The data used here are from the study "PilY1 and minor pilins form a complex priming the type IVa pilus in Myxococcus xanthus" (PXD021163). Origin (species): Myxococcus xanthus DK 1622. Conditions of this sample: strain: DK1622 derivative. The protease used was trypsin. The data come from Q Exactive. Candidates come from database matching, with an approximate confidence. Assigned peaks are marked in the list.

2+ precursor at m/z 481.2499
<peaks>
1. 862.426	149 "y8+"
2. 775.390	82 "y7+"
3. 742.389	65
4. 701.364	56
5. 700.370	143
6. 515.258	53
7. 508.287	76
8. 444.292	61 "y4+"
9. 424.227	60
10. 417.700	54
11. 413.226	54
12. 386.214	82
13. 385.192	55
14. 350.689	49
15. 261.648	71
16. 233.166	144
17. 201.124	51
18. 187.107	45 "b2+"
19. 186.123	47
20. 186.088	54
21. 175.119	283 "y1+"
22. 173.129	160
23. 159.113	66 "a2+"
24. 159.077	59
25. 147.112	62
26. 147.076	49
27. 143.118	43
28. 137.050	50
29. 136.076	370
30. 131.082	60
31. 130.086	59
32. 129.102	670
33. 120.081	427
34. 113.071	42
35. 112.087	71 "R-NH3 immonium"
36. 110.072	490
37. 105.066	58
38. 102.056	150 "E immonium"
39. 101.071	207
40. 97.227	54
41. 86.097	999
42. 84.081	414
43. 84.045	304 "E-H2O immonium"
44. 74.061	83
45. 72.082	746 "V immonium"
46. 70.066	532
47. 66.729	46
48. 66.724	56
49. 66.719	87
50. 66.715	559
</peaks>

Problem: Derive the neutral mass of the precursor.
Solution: By the relation M = (m/z − 1.00728) × 2, M is 960.485 Da.

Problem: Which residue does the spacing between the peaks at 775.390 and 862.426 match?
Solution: The step is 87.036; serine (S) has residue mass 87.032 and matches it.

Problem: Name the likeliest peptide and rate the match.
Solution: VSSDEAVVR
P(correct): 95%

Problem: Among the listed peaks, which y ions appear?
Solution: y1, y4, y7 and y8.